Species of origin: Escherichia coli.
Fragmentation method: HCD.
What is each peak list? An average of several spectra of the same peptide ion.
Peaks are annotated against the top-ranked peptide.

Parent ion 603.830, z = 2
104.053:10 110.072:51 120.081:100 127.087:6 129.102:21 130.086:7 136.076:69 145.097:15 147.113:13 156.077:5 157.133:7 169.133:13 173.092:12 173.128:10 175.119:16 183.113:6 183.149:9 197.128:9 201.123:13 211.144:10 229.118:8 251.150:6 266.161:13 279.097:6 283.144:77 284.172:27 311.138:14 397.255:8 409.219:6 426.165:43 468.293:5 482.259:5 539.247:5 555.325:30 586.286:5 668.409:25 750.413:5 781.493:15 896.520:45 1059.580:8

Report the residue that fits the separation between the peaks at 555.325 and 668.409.
The spacing of 113.084 matches leucine or isoleucine (L/I), whose residue mass is 113.084.

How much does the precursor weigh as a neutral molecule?
The neutral mass is 1205.645 Da, from (m/z − 1.00728) × 2.

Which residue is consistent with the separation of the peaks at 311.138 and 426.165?
Gap: 115.027 | Match: aspartate (D) | Residue mass: 115.027

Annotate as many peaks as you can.
y(1) (147.11) | y(2) (284.17) | y(3) (397.26) | y(4) (468.29) | y(5) (555.33) | y(6) (668.41) | y(7) (781.49) | y(8) (896.52) | y(9) (1059.58) | b(2) (311.14) | b(3) (426.17) | b(4) (539.25) | y(1)-H2O (129.10) | y(1)-NH3 (130.09) | y(2)-H2O (266.16) | a(2) (283.14) | IS-CO internal (173.13) | IS-H2O internal (183.11) | IS internal (201.12) | DL internal (229.12) | LH internal (251.15) | YD internal (279.10) | SALH internal (409.22) | Imm-H (110.07) | Imm-F (120.08) | Imm-Y (136.08)

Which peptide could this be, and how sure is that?
FYDLISALHK [high, 99%]

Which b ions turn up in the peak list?
b2, b3 and b4.

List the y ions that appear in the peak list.
y1, y2, y3, y4, y5, y6, y7, y8 and y9.